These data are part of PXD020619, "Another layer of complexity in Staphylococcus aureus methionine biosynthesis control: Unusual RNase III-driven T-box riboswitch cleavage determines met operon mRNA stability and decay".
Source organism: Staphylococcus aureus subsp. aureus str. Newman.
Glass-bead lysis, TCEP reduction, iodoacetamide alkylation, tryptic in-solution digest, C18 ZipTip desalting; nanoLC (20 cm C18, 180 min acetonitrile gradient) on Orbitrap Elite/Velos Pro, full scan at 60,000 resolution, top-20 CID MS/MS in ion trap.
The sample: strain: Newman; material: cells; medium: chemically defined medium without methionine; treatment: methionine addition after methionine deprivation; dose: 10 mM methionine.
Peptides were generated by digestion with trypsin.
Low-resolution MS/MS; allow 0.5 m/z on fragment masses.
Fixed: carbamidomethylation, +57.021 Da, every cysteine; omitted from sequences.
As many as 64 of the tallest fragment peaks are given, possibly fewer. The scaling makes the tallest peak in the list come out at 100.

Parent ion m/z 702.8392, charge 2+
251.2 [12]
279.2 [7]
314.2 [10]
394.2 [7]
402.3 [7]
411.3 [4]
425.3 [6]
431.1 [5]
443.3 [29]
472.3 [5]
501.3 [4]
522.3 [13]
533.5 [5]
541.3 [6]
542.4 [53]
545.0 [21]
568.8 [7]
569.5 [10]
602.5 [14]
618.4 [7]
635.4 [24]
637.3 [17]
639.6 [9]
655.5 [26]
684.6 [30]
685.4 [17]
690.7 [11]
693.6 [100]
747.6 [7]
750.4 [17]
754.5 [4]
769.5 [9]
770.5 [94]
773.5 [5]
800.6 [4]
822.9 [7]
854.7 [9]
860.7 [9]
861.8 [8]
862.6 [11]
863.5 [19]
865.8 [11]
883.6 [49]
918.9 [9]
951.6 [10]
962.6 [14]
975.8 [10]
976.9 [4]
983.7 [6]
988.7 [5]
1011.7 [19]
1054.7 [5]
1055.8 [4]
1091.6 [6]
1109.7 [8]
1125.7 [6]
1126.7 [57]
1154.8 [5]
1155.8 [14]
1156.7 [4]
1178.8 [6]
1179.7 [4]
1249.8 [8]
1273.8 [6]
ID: MFDQLDIVEER[Label:13C(6)15N(4)]
Reliability: 0.99
Elemental formula: C54[13C]6H95N11[15N]4O21S
Theoretical neutral mass: 1403.6630 Da
Precursor mass error: +0.6 ppm
Cleavages seen: 9 of 10
Source protein: Peptide chain release factor 1 (prfA, A6QIW2)
Location: 1-11
Species: Staphylococcus aureus
Order not shown by the fragments: E10-R11
Matched peaks: precursor-H2O 2+ (693.6); y6 (770.5); y9 (1126.7); y4 (542.4); y7 (883.6); y3 (443.3); y5 (655.5); b5 (635.4); y8 (1011.7); b7 (863.5); b6 (750.4); b8 (962.6); b4 (522.3); a2 (251.2); y2 (314.2); y9-NH3 (1109.7); b2 (279.2); b3 (394.2); b5-NH3 (618.4); b9 (1091.6); y10 (1273.8); y3-H2O (425.3)